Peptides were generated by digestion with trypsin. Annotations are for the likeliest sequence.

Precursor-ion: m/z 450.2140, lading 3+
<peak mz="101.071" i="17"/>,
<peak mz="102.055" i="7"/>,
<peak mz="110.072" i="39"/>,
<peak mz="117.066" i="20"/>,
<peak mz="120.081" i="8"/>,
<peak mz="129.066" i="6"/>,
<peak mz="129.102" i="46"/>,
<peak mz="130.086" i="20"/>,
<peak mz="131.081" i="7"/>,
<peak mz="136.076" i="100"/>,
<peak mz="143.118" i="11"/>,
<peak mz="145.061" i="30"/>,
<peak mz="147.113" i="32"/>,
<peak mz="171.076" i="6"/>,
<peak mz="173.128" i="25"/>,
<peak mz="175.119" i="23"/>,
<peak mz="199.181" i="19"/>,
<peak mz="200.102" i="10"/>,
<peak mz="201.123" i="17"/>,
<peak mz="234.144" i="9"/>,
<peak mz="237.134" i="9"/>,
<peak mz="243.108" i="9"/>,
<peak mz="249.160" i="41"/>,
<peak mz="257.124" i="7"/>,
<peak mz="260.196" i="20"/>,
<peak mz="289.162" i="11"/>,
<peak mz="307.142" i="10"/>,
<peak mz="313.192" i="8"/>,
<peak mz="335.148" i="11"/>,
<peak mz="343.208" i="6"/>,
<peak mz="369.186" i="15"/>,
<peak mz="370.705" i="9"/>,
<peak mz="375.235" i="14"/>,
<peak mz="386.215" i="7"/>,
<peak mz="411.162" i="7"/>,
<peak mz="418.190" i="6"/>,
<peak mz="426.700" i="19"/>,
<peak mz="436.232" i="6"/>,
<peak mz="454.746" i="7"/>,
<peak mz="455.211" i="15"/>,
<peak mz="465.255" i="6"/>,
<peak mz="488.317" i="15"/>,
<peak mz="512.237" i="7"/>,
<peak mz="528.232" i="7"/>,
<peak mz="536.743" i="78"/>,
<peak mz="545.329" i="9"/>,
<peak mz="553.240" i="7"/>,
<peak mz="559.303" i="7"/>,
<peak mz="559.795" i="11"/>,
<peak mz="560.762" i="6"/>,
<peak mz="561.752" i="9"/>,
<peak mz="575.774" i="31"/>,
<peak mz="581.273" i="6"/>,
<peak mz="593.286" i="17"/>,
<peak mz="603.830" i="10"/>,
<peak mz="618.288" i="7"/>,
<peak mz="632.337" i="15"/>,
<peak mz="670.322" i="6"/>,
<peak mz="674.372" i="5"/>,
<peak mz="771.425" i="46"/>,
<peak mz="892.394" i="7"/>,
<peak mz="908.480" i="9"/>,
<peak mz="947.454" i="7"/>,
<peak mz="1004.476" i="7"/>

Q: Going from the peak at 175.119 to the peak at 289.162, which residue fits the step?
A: The gap amounts to 114.043; the matching residue is asparagine (N) at residue mass 114.043.

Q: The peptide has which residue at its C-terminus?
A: R = arginine.

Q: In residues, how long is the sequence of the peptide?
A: The peptide is 10 residues long.

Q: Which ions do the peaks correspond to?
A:
y1 175.119
y2 289.162
y4 581.273
y5^2+ 369.186
y6^2+ 426.700
y7^2+ 455.211
y8^2+ 536.743
y9^2+ 593.286
y6-NH3^2+ 418.190
y7-NH3 892.394
y8-NH3^2+ 528.232
a2 249.160
imm E 102.055
imm Y 136.076

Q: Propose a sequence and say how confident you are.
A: YIYGN[Deamidated]RYENR (98%)

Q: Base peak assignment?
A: The peak at m/z 136.076 is assigned to imm Y, which represents the immonium ion of tyrosine.

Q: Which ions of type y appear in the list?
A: y1, y2, y4, y5, y6, y7, y8 and y9.

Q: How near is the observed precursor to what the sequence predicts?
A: Expected m/z 450.2142; deviation -0.4 ppm.

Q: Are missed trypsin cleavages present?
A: Total missed: 1 (after R6).